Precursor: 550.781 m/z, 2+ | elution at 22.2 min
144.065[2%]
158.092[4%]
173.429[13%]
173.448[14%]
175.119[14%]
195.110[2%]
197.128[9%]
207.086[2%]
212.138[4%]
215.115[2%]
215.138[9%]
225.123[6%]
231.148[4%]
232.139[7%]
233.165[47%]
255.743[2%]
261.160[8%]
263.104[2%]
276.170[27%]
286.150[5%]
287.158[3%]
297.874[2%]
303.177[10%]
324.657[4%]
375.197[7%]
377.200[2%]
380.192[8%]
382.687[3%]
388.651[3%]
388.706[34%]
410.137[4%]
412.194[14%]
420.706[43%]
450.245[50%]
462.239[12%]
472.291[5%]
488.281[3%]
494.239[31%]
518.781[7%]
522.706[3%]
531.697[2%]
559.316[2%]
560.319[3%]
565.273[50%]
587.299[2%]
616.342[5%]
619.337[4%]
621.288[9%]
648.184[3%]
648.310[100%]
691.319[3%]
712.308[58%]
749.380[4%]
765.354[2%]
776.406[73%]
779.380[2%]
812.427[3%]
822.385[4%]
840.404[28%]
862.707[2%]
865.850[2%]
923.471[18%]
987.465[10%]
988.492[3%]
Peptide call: IFKM[Oxidation]DFAGR, probability 99%
Molecular formula: C50H77N13O13S; Theoretical neutral mass: 1099.5485 Da; Intensity explained: 81%; Cleavages seen: 8 of 8; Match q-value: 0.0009; Protein's organism: Clostridioides difficile; Neutral mass: 1099.547 Da; Stretches of unproven order: none
Assigned peaks: 648.310 is y6-CH4SO; 776.406 is y7-CH4SO; 712.308 is y6; 565.273 is y5; 450.245 is y4; 233.165 is a2; 420.706 is y7^2; 388.706 is y7-CH4SO^2; 494.239 is y8^2; 840.404 is y7; 276.170 is internal-FK; 923.471 is y8-CH4SO; 175.119 is y1; 412.194 is y7-NH3^2; 462.239 is y8-CH4SO^2; 303.177 is y3; 987.465 is y8; 261.160 is b2; 518.781 is precursor-CH4SO^2; 232.139 is y2; 472.291 is b4-CH4SO; 286.150 is y3-NH3; 158.092 is y1-NH3; 822.385 is y7-H2O; 410.137 is internal-M[Oxidation]DF; 215.115 is y2-NH3; 263.104 is internal-DF

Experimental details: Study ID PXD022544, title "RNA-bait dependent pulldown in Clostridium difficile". Taxon: Clostridioides difficile 630. Conditions of this sample: strain: 630; material: cell lysate; extract: RNA-bait pull-down eluate (streptavidin beads). Digestion protease: trypsin. Recorded with HCD fragmentation (instrument: Orbitrap Fusion).